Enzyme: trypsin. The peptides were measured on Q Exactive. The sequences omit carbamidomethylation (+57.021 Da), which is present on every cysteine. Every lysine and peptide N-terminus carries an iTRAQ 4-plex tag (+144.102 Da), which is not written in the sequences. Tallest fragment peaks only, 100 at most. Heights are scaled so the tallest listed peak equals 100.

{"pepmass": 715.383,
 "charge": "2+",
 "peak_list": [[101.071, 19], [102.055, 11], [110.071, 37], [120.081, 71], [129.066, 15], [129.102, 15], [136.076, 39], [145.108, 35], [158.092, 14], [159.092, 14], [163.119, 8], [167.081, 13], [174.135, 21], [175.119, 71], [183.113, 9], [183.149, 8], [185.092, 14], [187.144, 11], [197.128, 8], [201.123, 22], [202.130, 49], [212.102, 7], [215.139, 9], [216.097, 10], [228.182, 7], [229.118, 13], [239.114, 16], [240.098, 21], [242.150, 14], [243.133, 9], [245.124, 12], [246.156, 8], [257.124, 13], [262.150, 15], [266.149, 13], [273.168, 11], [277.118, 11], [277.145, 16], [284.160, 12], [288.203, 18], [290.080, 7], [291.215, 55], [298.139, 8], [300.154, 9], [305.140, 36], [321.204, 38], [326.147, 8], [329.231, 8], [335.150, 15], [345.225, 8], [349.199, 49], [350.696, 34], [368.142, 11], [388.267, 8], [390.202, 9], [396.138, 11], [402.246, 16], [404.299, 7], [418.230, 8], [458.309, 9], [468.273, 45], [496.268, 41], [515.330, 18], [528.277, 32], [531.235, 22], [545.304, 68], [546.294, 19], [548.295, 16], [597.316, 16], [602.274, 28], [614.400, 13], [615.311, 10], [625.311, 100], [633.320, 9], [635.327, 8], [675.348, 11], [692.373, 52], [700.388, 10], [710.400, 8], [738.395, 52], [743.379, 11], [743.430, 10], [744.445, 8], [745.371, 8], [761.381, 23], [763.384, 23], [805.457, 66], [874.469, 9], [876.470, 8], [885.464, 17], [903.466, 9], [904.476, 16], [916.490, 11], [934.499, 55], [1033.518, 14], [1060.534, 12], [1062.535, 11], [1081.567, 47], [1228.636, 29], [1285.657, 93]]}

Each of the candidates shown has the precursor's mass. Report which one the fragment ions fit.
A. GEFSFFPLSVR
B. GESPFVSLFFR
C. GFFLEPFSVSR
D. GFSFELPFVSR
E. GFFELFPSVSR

E, i.e. GFFELFPSVSR.

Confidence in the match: 0.99
Explained peaks: 175.12 y1, 262.15 y2, 545.30 y5, 692.37 y6, 805.46 y7, 934.50 y8, 1081.57 y9, 1228.64 y10, 202.13 b1, 349.20 b2, 496.27 b3, 625.31 b4, 738.40 b5, 885.46 b6, 158.09 y1-NH3, 245.12 y2-NH3, 528.28 y5-NH3, 675.35 y6-NH3, 916.49 y8-H2O, 174.14 a1, 321.20 a2, 468.27 a3, 597.32 a4, 710.40 a5, 167.08 internal PS-H2O, 185.09 internal PS, 215.14 internal EL-CO, 243.13 internal EL, 266.15 internal PSV-H2O, 277.12 internal FE, 284.16 internal PSV, 390.20 internal FEL, 102.06 imm(E), 120.08 imm(F), 145.11 whole tag